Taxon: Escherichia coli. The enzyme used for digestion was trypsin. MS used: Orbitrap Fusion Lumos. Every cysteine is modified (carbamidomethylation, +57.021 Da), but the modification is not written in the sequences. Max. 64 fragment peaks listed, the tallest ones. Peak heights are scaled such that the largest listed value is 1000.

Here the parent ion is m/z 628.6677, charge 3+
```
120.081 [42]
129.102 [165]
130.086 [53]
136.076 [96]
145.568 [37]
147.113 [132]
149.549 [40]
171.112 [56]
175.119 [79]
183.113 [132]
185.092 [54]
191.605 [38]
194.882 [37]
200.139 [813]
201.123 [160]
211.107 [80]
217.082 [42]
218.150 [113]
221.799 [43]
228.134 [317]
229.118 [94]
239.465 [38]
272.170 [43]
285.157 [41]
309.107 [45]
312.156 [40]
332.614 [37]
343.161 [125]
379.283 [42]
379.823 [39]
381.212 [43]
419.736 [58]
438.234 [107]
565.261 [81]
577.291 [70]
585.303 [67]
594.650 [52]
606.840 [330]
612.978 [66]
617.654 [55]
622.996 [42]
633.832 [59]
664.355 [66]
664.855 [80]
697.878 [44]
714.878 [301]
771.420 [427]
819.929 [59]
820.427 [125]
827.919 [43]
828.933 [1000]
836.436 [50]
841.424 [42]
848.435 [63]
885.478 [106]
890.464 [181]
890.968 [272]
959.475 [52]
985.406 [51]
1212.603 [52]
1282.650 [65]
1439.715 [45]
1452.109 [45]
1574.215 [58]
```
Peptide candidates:
#1 NLDITDTREKLFGYAK (0.99)
PTMs: none | Formula: C84H134N22O27 | Calculated mass: 1882.9789 Da | Bonds covered: 11 of 15 | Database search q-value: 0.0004 | Protein: Argininosuccinate synthase (argG, Q8X9M0) | Species: Escherichia coli | Precursor neutral mass: 1882.981 Da | Residues the ladder does not order: T7-L11
Interpreted peaks: 828.93 = y14^2, 200.14 = a2, 771.42 = y13^2, 606.84 = y10^2, 228.13 = b2, 714.88 = y12^2, 129.10 = y1-18, 201.12 = y2-17, 147.11 = y1, 343.16 = b3, 820.43 = y14-17^2, 218.15 = y2, 438.23 = y4, 885.48 = y15^2, 136.08 = imm(Y), 229.12 = int. LD, 664.86 = y11^2 M+1, 211.11 = b2-17, 585.30 = y5, 664.36 = y11^2, 819.93 = y14-18^2, 130.09 = y1-17, 381.21 = y3, 623.00 = parent-17^3, 120.08 = imm(F), 217.08 = int. TD